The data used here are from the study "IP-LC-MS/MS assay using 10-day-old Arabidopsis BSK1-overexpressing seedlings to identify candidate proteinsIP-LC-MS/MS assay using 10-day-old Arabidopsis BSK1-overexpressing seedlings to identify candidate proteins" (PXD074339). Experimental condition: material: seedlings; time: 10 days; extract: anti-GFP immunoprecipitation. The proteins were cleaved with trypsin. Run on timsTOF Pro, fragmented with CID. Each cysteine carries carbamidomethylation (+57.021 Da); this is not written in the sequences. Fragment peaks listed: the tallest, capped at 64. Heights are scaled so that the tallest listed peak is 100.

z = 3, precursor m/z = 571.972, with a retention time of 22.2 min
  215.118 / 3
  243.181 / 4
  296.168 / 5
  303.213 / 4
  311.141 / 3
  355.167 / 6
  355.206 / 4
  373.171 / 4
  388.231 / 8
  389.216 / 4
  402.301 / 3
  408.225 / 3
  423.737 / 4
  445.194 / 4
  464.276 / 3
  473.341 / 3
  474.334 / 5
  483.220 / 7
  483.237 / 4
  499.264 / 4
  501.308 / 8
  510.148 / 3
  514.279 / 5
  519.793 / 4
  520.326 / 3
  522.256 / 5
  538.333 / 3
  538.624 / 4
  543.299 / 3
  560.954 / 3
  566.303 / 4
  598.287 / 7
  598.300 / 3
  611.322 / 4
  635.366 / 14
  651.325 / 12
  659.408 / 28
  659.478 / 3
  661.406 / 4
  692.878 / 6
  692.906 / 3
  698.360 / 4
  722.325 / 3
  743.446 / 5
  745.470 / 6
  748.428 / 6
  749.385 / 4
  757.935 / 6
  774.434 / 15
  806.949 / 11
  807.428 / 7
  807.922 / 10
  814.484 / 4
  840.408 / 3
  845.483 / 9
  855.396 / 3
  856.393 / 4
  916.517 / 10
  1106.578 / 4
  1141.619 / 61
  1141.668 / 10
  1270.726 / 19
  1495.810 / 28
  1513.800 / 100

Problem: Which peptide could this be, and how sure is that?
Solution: {"TVEDKPQAADWAVKR": "99%"}

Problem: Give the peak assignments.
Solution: 303.21 is y2 | 659.41 is y5 | 774.43 is y6 | 845.48 is y7 | 916.52 is y8 | 1141.62 is y10 | 635.37 is y11++ | 692.88 is y12++ | 1513.80 is y13 | 806.95 is y14++ | 445.19 is b4 | 514.28 is y9-NH3++ | 1495.81 is y13-H2O | 566.30 is parent-NH3+++